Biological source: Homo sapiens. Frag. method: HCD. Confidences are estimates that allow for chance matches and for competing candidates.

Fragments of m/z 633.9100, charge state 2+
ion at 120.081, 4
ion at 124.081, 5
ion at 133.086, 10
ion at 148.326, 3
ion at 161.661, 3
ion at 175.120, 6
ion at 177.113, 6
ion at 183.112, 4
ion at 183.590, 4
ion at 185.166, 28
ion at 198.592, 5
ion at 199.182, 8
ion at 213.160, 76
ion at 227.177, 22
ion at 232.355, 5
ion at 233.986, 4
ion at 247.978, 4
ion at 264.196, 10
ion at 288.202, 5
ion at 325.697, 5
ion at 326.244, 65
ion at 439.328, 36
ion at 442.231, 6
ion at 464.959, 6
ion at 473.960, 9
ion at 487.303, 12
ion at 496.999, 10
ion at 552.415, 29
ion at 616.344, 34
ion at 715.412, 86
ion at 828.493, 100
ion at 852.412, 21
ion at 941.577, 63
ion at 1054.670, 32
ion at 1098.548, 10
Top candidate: VLILLVEQALR
Probability correct: 99%
Mods: none | Precursor error: -1.3 ppm | Intensity explained: 82% | Bond coverage: 8 of 10 | From protein: NBAS subunit of NRZ tethering complex (NBAS, A2RRP1) | Location: 1283-1293 | Species: Homo sapiens | Neutral mass: 1265.805 Da | Stretches of unproven order: V1-L2, Q8-A9
Explained peaks:
175.120: y1 +R
288.202: y2 +L
487.303: y4 +QA
616.344: y5 +E
715.412: y6 +V
828.493: y7 +L
941.577: y8 +L
1054.670: y9 +I
213.160: b2 +VL
326.244: b3 +I
439.328: b4 +L
552.415: b5 +L
185.166: a2
199.182: int(LI-CO)
227.177: int(LI)
442.231: int(EQAL)